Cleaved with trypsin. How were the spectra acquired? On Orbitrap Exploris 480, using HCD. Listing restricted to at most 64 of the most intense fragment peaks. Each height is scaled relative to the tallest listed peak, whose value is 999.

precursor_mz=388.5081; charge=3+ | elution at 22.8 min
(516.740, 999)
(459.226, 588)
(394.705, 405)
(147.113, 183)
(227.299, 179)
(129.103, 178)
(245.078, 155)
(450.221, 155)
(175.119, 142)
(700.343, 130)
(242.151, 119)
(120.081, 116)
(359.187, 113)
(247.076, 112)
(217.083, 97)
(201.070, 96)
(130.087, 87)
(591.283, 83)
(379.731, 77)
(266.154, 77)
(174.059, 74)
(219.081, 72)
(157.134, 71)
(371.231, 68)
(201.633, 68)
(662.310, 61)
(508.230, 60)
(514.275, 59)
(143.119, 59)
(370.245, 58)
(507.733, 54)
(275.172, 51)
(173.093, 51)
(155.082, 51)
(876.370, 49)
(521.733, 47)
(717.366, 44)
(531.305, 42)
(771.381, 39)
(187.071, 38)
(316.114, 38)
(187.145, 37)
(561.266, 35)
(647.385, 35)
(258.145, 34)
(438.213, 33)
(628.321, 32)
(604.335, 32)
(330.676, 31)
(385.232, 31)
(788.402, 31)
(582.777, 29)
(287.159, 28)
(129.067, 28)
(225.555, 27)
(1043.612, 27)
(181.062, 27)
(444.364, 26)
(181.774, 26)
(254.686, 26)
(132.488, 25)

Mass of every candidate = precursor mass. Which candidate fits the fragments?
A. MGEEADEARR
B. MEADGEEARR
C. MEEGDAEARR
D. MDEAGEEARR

Pick D, MDEAGEEARR. b and y ions that find a matching peak: 7 for A, 8 for B, 7 for C and 12 for D.

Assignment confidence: high
Peak identities:
516.740,y9++
459.226,y8++
394.705,y7++
245.078,internal DE
450.221,y8-H2O++
175.119,y1+
700.343,y6-NH3+
359.187,y6++
247.076,b2+
217.083,internal DE-CO
266.154,y4++
219.081,a2+
201.633,y3++
508.230,y9-NH3++
514.275,y4-NH3+
507.733,y9-H2O++
717.366,y6+
531.305,y4+
771.381,y7-NH3+
187.071,internal GE
316.114,internal DEA
330.676,y5++
385.232,y3-NH3+
788.402,y7+
129.067,internal AG